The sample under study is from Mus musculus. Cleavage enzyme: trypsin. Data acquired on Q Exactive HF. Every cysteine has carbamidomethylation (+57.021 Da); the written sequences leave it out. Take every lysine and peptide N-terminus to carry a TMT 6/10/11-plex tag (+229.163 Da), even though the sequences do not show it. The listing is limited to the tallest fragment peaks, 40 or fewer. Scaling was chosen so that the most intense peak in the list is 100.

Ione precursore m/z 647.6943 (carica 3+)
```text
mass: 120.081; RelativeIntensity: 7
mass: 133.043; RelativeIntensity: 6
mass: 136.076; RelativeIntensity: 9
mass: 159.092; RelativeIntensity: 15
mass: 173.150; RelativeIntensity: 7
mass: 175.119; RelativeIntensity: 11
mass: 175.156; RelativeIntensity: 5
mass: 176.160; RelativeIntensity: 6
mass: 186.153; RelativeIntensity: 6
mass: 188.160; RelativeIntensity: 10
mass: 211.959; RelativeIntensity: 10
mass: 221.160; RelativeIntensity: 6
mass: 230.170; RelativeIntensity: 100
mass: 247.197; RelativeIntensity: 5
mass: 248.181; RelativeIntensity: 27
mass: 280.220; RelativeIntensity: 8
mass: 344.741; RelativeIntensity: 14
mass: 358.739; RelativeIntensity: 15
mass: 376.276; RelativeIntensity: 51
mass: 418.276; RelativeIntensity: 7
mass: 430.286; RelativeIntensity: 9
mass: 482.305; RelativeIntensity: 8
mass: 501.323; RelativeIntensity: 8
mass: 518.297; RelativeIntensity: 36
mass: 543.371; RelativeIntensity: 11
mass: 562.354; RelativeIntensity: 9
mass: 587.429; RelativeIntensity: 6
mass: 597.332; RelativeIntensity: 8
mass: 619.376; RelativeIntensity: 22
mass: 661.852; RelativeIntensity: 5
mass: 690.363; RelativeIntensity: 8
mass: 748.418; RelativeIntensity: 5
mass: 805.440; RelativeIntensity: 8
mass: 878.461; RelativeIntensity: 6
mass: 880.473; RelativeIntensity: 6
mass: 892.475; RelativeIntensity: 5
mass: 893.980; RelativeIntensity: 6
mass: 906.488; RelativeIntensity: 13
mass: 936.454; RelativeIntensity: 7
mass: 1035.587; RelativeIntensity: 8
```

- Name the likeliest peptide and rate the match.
  KEFGDTGEGWK (prob. 99%)

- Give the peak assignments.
  230.170  cleaved tag
376.276  y1
518.297  b5 2+
619.376  y3
159.092  immonium W
358.739  b2 2+
906.488  y6
562.354  y2
597.332  b7 2+
805.440  y5
1035.587  b5
690.363  b9 2+
120.081  immonium F
587.429  b1
661.852  b8 2+
748.418  y4

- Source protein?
  Nucleobindin-1 (Nucb1, Q02819), residues 323 to 333.

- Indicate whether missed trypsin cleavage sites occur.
  The count is 1, after K1.